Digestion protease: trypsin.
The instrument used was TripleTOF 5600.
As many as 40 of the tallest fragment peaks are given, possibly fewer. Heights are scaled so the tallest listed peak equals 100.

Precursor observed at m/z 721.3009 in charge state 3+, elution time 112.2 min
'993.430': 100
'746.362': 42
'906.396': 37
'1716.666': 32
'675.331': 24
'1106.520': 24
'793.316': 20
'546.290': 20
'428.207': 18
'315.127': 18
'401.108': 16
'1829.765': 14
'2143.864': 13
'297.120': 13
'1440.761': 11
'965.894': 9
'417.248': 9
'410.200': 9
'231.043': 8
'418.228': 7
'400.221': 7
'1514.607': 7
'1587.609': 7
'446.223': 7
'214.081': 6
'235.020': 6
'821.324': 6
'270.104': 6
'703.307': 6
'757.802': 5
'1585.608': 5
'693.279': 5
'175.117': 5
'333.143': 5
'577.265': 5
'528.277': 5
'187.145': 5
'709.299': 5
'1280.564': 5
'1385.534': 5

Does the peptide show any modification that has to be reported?
Yes, glutathionylation on C8 and carbamidomethylation on C11.

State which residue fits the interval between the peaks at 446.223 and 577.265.
For a gap of 131.042, the match is methionine (M), with residue mass 131.040.

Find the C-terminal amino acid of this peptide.
It is arginine (R).

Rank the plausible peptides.
SGSTIMAC(+305.07)ISC(+57.02)AEELER
Match confidence: 90%

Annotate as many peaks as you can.
ion	m/z
y1	175.117
b3-H2O	214.081
b4-H2O	315.127
b4	333.143
y3-NH3	400.221
y3	417.248
a5	418.228
b5-H2O	428.207
b5	446.223
y4-H2O	528.277
y4	546.290
b6	577.265
y5	675.331
y6	746.362
y10++	757.802
y11++	793.316
y7	906.396
y14++	965.894
y8	993.430
y9	1106.520
y10	1514.607
y11	1585.608
y12	1716.666
y13	1829.765

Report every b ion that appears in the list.
b4, b5 and b6.

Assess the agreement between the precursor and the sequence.
Since the calculated m/z is 721.3005, the error works out to +0.6 ppm.